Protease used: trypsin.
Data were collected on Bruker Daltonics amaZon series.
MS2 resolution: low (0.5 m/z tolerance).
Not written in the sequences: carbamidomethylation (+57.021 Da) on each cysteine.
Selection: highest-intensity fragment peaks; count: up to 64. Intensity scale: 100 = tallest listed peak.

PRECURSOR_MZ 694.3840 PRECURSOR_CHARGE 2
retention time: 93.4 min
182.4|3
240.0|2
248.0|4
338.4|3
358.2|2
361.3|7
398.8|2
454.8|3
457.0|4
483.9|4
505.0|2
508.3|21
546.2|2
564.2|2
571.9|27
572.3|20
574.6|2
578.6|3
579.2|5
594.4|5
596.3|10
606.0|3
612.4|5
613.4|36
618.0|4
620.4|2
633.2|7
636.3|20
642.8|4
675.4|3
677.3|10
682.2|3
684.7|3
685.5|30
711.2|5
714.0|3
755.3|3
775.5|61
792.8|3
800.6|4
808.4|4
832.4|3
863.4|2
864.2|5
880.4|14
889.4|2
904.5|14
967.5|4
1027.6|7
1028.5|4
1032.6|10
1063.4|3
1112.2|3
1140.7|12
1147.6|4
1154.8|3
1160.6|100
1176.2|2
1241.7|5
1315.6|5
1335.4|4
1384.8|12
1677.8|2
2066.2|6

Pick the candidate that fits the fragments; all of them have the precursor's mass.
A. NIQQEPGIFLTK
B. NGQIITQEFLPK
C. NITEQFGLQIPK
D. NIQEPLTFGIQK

A
How many b and y ions match? 13 for A, 3 for B, 2 for C and 3 for D.

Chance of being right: 0.99
Labelled peaks:
- y3, 361.3
- y4, 508.3
- y7, 775.5
- y8, 904.5
- y9, 1032.6
- y10, 1160.6
- b5, 613.4
- b8, 880.4
- b9, 1027.6
- b10, 1140.7
- b11, 1241.7
- y10-H2O 2+, 571.9
- b5-NH3, 596.3
- b8-NH3, 863.4
- parent-H2O 2+, 685.5
- b9 13C, 1028.5